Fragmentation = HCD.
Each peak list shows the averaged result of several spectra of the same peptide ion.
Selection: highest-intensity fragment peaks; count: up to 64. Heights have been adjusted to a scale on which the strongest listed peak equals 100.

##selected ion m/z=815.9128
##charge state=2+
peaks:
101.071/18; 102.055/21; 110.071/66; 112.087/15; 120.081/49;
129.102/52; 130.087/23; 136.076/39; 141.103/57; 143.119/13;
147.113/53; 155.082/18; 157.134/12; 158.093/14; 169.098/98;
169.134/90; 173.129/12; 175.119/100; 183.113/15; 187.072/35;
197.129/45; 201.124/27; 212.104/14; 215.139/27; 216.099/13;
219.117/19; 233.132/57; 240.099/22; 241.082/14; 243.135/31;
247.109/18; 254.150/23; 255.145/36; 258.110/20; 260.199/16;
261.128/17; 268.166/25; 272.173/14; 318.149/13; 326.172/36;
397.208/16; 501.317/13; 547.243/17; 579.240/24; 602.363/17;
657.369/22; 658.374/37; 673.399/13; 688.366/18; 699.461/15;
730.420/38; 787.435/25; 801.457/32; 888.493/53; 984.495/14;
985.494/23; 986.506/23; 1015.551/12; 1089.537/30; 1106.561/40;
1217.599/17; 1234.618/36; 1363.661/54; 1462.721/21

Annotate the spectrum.
101.071 is immonium Q | 102.055 is immonium E | 112.087 is immonium R-NH3 | 141.103 is a2 | 158.093 is y1-NH3 | 169.098 is b2 | 175.119 is y1 | 216.099 is int. SAG | 268.166 is b3 | 326.172 is int. PVE | 397.208 is b4 | 501.317 is y5 | 602.363 is y6 | 673.399 is y7 | 730.420 is y8 | 801.457 is y9 | 888.493 is y10 | 1089.537 is y11-NH3 | 1106.561 is y11 | 1217.599 is y12-NH3 | 1234.618 is y12 | 1363.661 is y13 | 1462.721 is y14

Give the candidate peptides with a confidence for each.
APVEQW(diox)SAGATGLGVR
ID confidence: confident